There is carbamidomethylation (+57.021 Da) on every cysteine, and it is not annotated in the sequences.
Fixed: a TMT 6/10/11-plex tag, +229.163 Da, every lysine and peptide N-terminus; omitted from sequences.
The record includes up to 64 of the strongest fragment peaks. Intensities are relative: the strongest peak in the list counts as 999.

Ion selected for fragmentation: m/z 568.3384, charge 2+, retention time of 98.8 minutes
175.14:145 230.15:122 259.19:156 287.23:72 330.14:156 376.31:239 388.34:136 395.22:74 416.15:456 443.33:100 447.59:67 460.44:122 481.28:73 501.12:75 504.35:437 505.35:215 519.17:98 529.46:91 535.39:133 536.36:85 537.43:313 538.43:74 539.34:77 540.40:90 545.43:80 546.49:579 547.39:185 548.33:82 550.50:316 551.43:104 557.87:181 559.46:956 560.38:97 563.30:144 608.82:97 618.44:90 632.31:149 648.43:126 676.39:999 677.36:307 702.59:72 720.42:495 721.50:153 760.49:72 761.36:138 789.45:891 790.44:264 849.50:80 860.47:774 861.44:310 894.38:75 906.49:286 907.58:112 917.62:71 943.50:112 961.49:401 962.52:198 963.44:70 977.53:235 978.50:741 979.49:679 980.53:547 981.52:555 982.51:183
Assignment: GEFILATR
Chance of being right: 0.99
Other contenders: nothing close
Modifications: only the fixed ones; Chemical formula: C49[13C]4H87N12[15N]O14; Calculated monoisotopic mass: 1134.6600 Da; Matched intensity: 47%; Cleavages seen: 7 of 7; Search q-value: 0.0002; Species: Homo sapiens; Stretches of unproven order: none
Peak annotations:
175.14 145 y1+
230.15 122 ?
259.19 156 a1+
287.23 72 ?
330.14 156 y3-NH3+
376.31 239 ?
388.34 136 a2+
395.22 74 ?
416.15 456 b2+
443.33 100 ?
447.59 67 ?
460.44 122 ?
481.28 73 ?
501.12 75 ?
504.35 437 ?
505.35 215 ?
519.17 98 ?
529.46 91 ?
535.39 133 a3+
536.36 85 ?
537.43 313 ?
538.43 74 ?
539.34 77 ?
540.40 90 ?
545.43 80 b3-H2O+
546.49 579 ?
547.39 185 ?
548.33 82 ?
550.50 316 ?
551.43 104 ?
557.87 181 ?
559.46 956 parent-H2O++
560.38 97 ?
563.30 144 b3+
608.82 97 ?
618.44 90 ?
632.31 149 ?
648.43 126 ?
676.39 999 b4+
677.36 307 b4+ iso1
702.59 72 ?
720.42 495 y6+
721.50 153 y6+ iso1
760.49 72 ?
761.36 138 ?
789.45 891 b5+
790.44 264 b5+ iso1
849.50 80 y7+
860.47 774 b6+
861.44 310 b6+ iso1
894.38 75 ?
906.49 286 ?
907.58 112 ?
917.62 71 ?
943.50 112 b7-H2O+
961.49 401 b7+
962.52 198 b7+ iso1
963.44 70 ?
977.53 235 ?
978.50 741 ?
979.49 679 ?
980.53 547 ?
981.52 555 ?
982.51 183 ?

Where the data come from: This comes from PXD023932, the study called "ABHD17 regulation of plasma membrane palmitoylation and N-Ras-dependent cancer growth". The sample under study is from Homo sapiens. Recorded for this sample: strain: OCI-AML3; material: cells. Digestion protease: trypsin. Note that fragmentation was by CID. The fragment scans are low resolution (about ±0.5 m/z).